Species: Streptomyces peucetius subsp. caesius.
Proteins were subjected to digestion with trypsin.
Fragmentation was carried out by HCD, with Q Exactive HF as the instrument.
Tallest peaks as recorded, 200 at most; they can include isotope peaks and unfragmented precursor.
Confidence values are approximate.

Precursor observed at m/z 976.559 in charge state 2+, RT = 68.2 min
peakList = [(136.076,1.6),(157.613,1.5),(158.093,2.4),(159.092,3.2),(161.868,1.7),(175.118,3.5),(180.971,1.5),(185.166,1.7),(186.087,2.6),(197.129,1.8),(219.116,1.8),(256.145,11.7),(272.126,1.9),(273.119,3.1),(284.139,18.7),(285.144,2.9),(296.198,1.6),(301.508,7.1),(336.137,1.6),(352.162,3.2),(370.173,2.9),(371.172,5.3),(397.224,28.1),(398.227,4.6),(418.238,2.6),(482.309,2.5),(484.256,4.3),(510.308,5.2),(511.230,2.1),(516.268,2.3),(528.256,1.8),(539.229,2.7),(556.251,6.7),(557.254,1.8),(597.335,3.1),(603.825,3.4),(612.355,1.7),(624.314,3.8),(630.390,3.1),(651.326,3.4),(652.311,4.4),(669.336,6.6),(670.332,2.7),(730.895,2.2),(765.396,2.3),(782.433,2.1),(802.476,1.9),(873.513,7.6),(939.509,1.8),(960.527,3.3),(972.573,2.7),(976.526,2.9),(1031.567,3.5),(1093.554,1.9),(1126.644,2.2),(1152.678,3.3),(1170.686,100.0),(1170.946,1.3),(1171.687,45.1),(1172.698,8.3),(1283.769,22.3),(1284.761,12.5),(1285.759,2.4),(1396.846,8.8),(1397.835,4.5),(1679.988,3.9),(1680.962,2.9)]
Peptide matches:
1. [+57.0215]-GASPWLLPTVATAALSLAR - tentative
Neutral mass: 1951.103 Da
Peaks accounted for:
a(2): 158.093
imm(W): 159.092
y(1): 175.118
b(2): 186.087
internal-PW-CO: 256.145
b(3): 273.119
internal-PW: 284.139
internal-PW iso1: 285.144
b(4)-H2O: 352.162
b(4): 370.173
internal-SPW: 371.172
internal-PWL: 397.224
internal-PWL iso1: 398.227
internal-SPWL: 484.256
internal-PWLL: 510.308
a(5): 528.256
b(5): 556.251
b(5) iso1: 557.254
y(6): 630.390
b(6)-H2O: 651.326
b(6): 669.336
y(8): 802.476
y(9): 873.513
y(10): 972.573
y(12)-H2O: 1152.678
y(12): 1170.686
y(12) iso1: 1171.687
y(12) iso2: 1172.698
y(13): 1283.769
y(14): 1396.846
y(16): 1679.988